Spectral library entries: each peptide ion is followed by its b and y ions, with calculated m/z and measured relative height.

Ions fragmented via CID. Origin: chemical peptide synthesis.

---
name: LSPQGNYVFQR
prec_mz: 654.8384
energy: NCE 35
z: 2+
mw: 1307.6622
moz: [450.246, 549.314, 554.780, 598.296, 712.378, 883.442, 1108.553]
abundance: [3, 2, 100, 4, 1, 4, 2]
assignment: ["y3", "y4", "y9²⁺", "y10²⁺", "y5", "y7", "y9"]

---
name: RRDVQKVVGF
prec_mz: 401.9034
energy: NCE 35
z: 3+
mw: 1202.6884
moz: [157.108, 166.086, 214.622, 223.108, 313.210, 322.176, 328.185, 339.203, 392.233, 421.245, 428.236, 441.767, 491.301, 519.812, 527.305, 549.340, 776.466]
abundance: [5, 39, 32, 37, 4, 8, 18, 2, 23, 6, 23, 29, 97, 100, 1, 2, 5]
assignment: ["b2²⁺", "y1", "b3²⁺", "y2", "b2", "y3", "b5²⁺", "y6²⁺", "b6²⁺", "y4", "b3", "b7²⁺", "b8²⁺", "b9²⁺", "b4", "y5", "y7"]

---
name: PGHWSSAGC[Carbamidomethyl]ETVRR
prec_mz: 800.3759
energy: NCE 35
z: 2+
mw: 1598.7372
moz: [292.140, 430.288, 470.690, 478.220, 518.254, 531.336, 561.770, 565.252, 585.735, 635.269, 652.284, 654.809, 660.379, 713.320, 723.321, 751.849, 780.342, 877.431, 940.373, 948.468, 1035.500, 1069.416, 1122.532, 1170.463, 1269.532, 1308.611, 1425.633, 1445.670]
abundance: [16, 2, 1, 24, 1, 24, 5, 13, 1, 5, 15, 48, 8, 15, 100, 52, 10, 10, 8, 13, 9, 29, 15, 5, 10, 6, 52, 8]
assignment: ["b3", "y3", "b9²⁺", "b4", "y9²⁺", "y4", "y10²⁺", "b5", "b11²⁺", "b12²⁺", "b6", "y11²⁺", "y5", "b13²⁺", "b7", "y13²⁺", "b8", "y7", "b9", "y8", "y9", "b10", "y10", "b11", "b12", "y11", "b13", "y12"]

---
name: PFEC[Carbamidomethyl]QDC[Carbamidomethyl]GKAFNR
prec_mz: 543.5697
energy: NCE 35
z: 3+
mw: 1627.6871
moz: [175.119, 218.619, 245.128, 254.137, 289.162, 318.185, 346.696, 374.171, 426.711, 436.230, 484.224, 507.267, 534.202, 548.254, 561.721, 597.239, 628.269, 635.362, 662.260, 670.774, 692.384, 727.795, 766.324, 777.287, 852.414, 937.318, 967.441, 994.339]
abundance: [3, 1, 14, 2, 7, 2, 6, 8, 97, 12, 14, 40, 100, 1, 2, 3, 45, 7, 6, 2, 78, 4, 70, 33, 18, 2, 3, 1]
assignment: ["y1", "y3²⁺", "b2", "y4²⁺", "y2", "y5²⁺", "y6²⁺", "b3", "y7²⁺", "y3", "y8²⁺", "y4", "b4", "y9²⁺", "b9²⁺", "b10²⁺", "y10²⁺", "y5", "b5", "b11²⁺", "y6", "b12²⁺", "y12²⁺", "b6", "y7", "b7", "y8", "b8"]

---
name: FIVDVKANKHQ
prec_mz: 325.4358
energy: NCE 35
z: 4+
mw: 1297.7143
moz: [147.076, 261.160, 263.640, 275.496, 299.159, 313.838, 346.861, 363.206, 384.556, 412.741, 470.254, 475.255, 519.788]
abundance: [2, 8, 1, 100, 2, 2, 29, 3, 8, 3, 8, 13, 2]
assignment: ["y1", "b2", "y4²⁺", "y7³⁺", "y5²⁺", "y8³⁺", "y9³⁺", "y6²⁺", "y10³⁺", "y7²⁺", "y8²⁺", "b4", "y9²⁺"]

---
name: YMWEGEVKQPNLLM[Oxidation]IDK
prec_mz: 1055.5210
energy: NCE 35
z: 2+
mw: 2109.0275
moz: [481.190, 522.259, 610.233, 635.343, 748.427, 750.908, 796.297, 815.429, 868.413, 895.365, 908.469, 959.523, 982.468, 1023.460, 1087.582, 1151.519, 1215.677, 1314.745, 1475.699, 1500.809, 1588.783]
abundance: [1, 2, 3, 2, 1, 2, 4, 3, 1, 14, 8, 21, 3, 100, 4, 18, 10, 6, 2, 4, 2]
assignment: ["b3", "y4", "b4", "y5", "y6", "y13²⁺", "b6", "y14²⁺", "b14²⁺", "b7", "y15²⁺", "y8", "b16²⁺", "b8", "y9", "b9", "y10", "y11", "b12", "y13", "b13"]

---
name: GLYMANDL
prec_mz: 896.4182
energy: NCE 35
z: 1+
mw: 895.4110
moz: [334.176, 361.172, 432.209, 465.217, 536.254, 563.249, 650.297, 726.313, 765.324, 839.397]
abundance: [7, 1, 16, 8, 39, 31, 23, 45, 100, 10]
assignment: ["b3", "y3", "y4", "b4", "b5", "y5", "b6", "y6", "b7", "y7"]

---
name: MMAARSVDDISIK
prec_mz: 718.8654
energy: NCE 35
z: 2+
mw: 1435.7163
moz: [260.197, 263.088, 334.125, 347.229, 405.162, 460.313, 489.213, 516.788, 545.755, 552.306, 561.264, 575.340, 587.825, 589.271, 645.813, 648.296, 653.345, 690.367, 747.364, 789.435, 862.391, 876.467, 977.418, 1032.568, 1090.502, 1174.643, 1177.534, 1290.618]
abundance: [6, 2, 2, 12, 1, 53, 3, 3, 2, 2, 6, 46, 3, 7, 2, 3, 4, 11, 4, 2, 67, 6, 100, 1, 19, 2, 23, 25]
assignment: ["y2", "b2", "b3", "y3", "b4", "y4", "b9²⁺", "y9²⁺", "b10²⁺", "y10²⁺", "b5", "y5", "y11²⁺", "b11²⁺", "b12²⁺", "b6", "y12²⁺", "y6", "b7", "y7", "b8", "y8", "b9", "y9", "b10", "y11", "b11", "b12"]

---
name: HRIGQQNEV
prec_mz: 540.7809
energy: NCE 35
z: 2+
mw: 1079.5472
moz: [232.640, 294.167, 361.172, 407.251, 417.720, 464.273, 482.241, 489.230, 592.331, 617.289, 674.310, 720.390, 787.394, 834.433, 943.496, 963.476]
abundance: [1, 40, 3, 4, 33, 5, 100, 2, 7, 4, 2, 9, 24, 4, 5, 1]
assignment: ["b4²⁺", "b2", "y3", "b3", "b7²⁺", "b4", "b8²⁺", "y4", "b5", "y5", "y6", "b6", "y7", "b7", "y8", "b8"]

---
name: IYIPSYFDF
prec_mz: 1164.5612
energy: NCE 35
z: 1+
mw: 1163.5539
moz: [574.324, 591.245, 737.387, 775.330, 884.455, 888.414, 999.482]
abundance: [1, 2, 10, 100, 10, 20, 7]
assignment: ["b5", "y4", "b6", "y6", "b7", "y7", "b8"]

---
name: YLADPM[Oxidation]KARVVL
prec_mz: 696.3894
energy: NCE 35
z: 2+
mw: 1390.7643
moz: [277.155, 330.239, 348.192, 416.757, 418.205, 463.219, 465.284, 486.340, 522.797, 531.774, 557.377, 558.316, 560.271, 581.308, 614.858, 630.842, 685.472, 832.507, 835.402, 906.439, 929.560, 1044.587, 1115.624, 1161.609]
abundance: [29, 1, 7, 3, 1, 46, 75, 8, 12, 19, 16, 25, 1, 17, 10, 74, 10, 2, 3, 3, 100, 8, 15, 1]
assignment: ["b2", "y3", "b3", "y7²⁺", "b7²⁺", "b4", "y8²⁺", "y4", "y9²⁺", "b9²⁺", "y5", "y10²⁺", "b5", "b10²⁺", "y11²⁺", "b11²⁺", "y6", "y7", "b7", "b8", "y8", "y9", "y10", "b10"]